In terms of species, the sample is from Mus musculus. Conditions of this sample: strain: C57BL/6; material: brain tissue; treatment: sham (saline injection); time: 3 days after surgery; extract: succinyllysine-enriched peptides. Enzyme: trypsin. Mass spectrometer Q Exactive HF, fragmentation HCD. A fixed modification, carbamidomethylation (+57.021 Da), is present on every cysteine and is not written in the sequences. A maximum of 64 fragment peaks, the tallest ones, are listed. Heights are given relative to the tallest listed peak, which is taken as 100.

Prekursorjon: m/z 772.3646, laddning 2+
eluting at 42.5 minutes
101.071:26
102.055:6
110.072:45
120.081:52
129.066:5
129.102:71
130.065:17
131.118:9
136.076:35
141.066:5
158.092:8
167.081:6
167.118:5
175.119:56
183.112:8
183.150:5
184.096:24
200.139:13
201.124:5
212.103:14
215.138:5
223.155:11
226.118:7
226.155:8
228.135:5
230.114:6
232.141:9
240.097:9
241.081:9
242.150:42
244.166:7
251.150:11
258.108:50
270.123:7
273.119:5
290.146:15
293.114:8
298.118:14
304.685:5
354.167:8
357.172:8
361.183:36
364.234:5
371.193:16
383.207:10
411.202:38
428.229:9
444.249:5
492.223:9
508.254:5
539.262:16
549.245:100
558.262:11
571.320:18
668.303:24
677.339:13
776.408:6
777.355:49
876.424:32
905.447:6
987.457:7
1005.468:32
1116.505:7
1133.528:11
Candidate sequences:
* (-17.03)-QWLQEVK(+100.02)GMADR, 0.99
Formula: C67H102N18O22S | Calculated mass: 1542.7137 Da | Intensity explained: 58% | Source protein: Aspartate aminotransferase, mitochondrial (Got2, P05202) | Location: 339-350 | Organism: Mus musculus | Neutral mass: 1542.715 Da | Residues whose order the peaks leave open: Q1-W2
Peaks accounted for: 101.071 is imm(Q), 102.055 is imm(E), 158.092 is y1-NH3, 175.119 is y1, 230.114 is internal QE-CO, 240.097 is internal QE-H2O, 242.150 is internal LQ, 258.108 is internal QE, 270.123 is a2, 273.119 is y2-NH3, 290.146 is y2, 298.118 is b2, 361.183 is y3, 371.193 is internal LQE, 383.207 is a3, 411.202 is b3, 428.229 is internal WLQ, 492.223 is y4, 539.262 is b4, 549.245 is y5, 558.262 is y9-H2O(2+), 668.303 is b5, 777.355 is y6, 876.424 is y7, 987.457 is y8-H2O, 1005.468 is y8, 1116.505 is y9-NH3, 1133.528 is y9